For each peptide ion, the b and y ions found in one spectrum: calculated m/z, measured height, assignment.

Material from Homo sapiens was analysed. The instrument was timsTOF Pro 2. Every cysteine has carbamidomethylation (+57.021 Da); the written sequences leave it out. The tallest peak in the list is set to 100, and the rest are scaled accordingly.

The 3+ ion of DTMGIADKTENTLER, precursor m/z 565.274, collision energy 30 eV
	217.082|40 "b2"
	405.144|43 "b4"
	417.246|22 "y3"
	495.764|35 "y8^2+"
	518.228|25 "b5"
	518.293|16 "y4"
	553.278|33 "y9^2+"
	588.796|48 "y10^2+"
	632.336|19 "y5"
	645.338|41 "y11^2+"
	673.849|100 "y12^2+"
	739.369|61 "y13^2+"
	761.379|24 "y6"
	862.427|35 "y7"
	1105.548|24 "y9"

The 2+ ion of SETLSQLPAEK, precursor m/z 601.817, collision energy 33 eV
	276.155|13 "y2"
	347.193|54 "y3"
	431.214|37 "b4"
	444.245|100 "y4"
	557.329|61 "y5"
	685.388|44 "y6"
	772.420|76 "y7"
	885.504|27 "y8"
	986.552|54 "y9"
	1115.594|45 "y10"

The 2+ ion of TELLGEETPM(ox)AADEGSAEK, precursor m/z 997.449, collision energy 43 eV
	231.098|69 "b2"
	344.182|100 "b3"
	347.193|48 "y3"
	457.266|91 "b4"
	491.246|61 "y5"
	514.287|77 "b5"
	620.289|82 "y6"
	643.330|67 "b6"
	735.316|72 "y7"
	772.372|61 "b7"
	873.420|79 "b8"
	877.390|81 "y9"
	1121.478|54 "y11"
	1222.526|95 "y12"
	1259.582|35 "b12"

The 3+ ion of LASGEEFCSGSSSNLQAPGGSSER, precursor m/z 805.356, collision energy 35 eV
	345.164|59 "y7^2+"
	380.683|34 "y8^2+"
	458.225|36 "b5"
	478.226|12 "y4"
	501.254|19 "y10^2+"
	535.247|11 "y5"
	587.267|19 "b6"
	592.269|38 "y6"
	601.792|15 "y12^2+"
	645.308|19 "y13^2+"
	689.321|100 "y7"
	717.334|31 "y15^2+"
	734.336|13 "b7"
	760.358|82 "y8"
	760.850|27 "y16^2+"
	840.866|20 "y17^2+"
	888.417|34 "y9"
	894.366|14 "b8"
	914.400|14 "y18^2+"
	981.398|17 "b9"
	1001.501|16 "y10"
	1038.420|11 "b10"
	1115.469|19 "y22^2+"
	1125.452|9 "b11"
	1212.484|22 "b12"
	1413.559|7 "b14"
	1526.643|11 "b15"

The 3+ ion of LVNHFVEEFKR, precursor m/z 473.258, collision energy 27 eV
	213.160|9 "b2"
	290.166|13 "y4^2+"
	303.214|13 "y2"
	327.203|10 "b3"
	354.687|28 "y5^2+"
	404.222|7 "y6^2+"
	420.224|10 "b7^2+"
	450.282|54 "y3"
	464.262|26 "b4"
	477.756|12 "y7^2+"
	546.285|55 "y8^2+"
	579.325|62 "y4"
	603.307|76 "y9^2+"
	611.330|26 "b5"
	652.841|51 "y10^2+"
	708.367|100 "y5"
	710.398|14 "b6"
	807.436|59 "y6"
	839.441|8 "b7"
	954.504|35 "y7"
	968.484|10 "b8"
	1091.563|20 "y8"
	1115.552|6 "b9"
	1205.606|8 "y9"

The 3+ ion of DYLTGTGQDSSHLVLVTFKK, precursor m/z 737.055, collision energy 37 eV
	279.098|44 "b2"
	392.182|30 "b3"
	422.276|19 "y3"
	493.229|59 "b4"
	523.324|17 "y4"
	542.847|32 "y9^2+"
	550.251|20 "b5"
	586.364|25 "y10^2+"
	622.392|15 "y5"
	629.880|18 "y11^2+"
	651.298|28 "b6"
	688.310|21 "b13^2+"
	708.320|24 "b7"
	735.476|18 "y6"
	737.844|23 "b14^2+"
	751.422|26 "y13^2+"
	779.933|20 "y14^2+"
	830.457|32 "y15^2+"
	834.545|30 "y7"
	858.968|100 "y16^2+"
	909.491|49 "y17^2+"
	947.629|3 "y8"
	966.033|17 "y18^2+"
	1171.720|12 "y10"
	1258.752|21 "y11"

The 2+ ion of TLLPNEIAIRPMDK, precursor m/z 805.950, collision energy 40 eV
	328.223|44 "b3"
	490.233|82 "y4"
	646.334|100 "y5"
	668.361|51 "b6"
	759.418|85 "y6"
	781.445|76 "b7"
	830.455|52 "y7"
	852.483|62 "b8"
	943.539|43 "y8"
	1072.582|51 "y9"
	1283.678|30 "y11"

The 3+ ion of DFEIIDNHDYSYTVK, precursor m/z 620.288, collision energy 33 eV
	263.103|48 "b2"
	392.145|36 "b3"
	563.762|42 "y9^2+"
	621.275|54 "y10^2+"
	677.817|60 "y11^2+"
	734.359|65 "y12^2+"
	798.881|100 "y13^2+"
	875.415|60 "y7"
	1012.473|38 "y8"
	1241.543|24 "y10"

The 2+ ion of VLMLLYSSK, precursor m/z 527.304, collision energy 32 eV
	234.145|47 "y2"
	321.177|92 "y3"
	344.200|77 "b3"
	484.240|53 "y4"
	597.324|53 "y5"
	710.408|97 "y6"
	841.449|75 "y7"
	954.533|100 "y8"

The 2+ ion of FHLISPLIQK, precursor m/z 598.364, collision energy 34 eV
	285.135|72 "b2"
	388.255|100 "y3"
	398.219|44 "b3"
	511.303|13 "b4"
	598.335|47 "b5"
	598.392|33 "y5"
	685.424|35 "y6"
	798.508|59 "y7"
	911.592|70 "y8"
	921.556|40 "b8"
	1048.651|35 "y9"
	1049.614|4 "b9"

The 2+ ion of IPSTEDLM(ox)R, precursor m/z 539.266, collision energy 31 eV
	298.176|78 "b3"
	435.238|57 "y3"
	528.266|57 "b5"
	550.265|100 "y4"
	679.308|81 "y5"
	780.356|86 "y6"
	867.388|26 "y7"
	903.413|67 "b8"
	964.440|43 "y8"

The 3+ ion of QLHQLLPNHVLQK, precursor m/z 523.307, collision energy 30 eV
	254.137|69 "b4^2+"
	312.695|66 "y5^2+"
	379.209|61 "b3"
	388.255|56 "y3"
	418.243|64 "y7^2+"
	474.785|56 "y8^2+"
	487.324|82 "y4"
	507.267|51 "b4"
	541.299|74 "b9^2+"
	590.833|98 "b10^2+"
	620.352|63 "b5"
	624.383|38 "y5"
	647.375|100 "b11^2+"
	663.886|78 "y11^2+"
	711.404|93 "b12^2+"
	720.428|64 "y12^2+"
	733.436|40 "b6"
	738.426|27 "y6"
	830.488|18 "b7"
	835.478|78 "y7"
	948.562|45 "y8"
	1061.647|44 "y9"
	1081.590|60 "b9"

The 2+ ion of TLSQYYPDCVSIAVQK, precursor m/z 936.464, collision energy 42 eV
	275.171|32 "y2"
	374.240|48 "y3"
	430.230|46 "b4"
	445.277|49 "y4"
	558.361|43 "y5"
	593.293|49 "b5"
	645.393|100 "y6"
	744.461|8 "y7"
	756.356|54 "b6"
	904.492|43 "y8"
	1019.519|74 "y9"
	1116.572|40 "y10"
	1128.467|18 "b9"
	1279.635|28 "y11"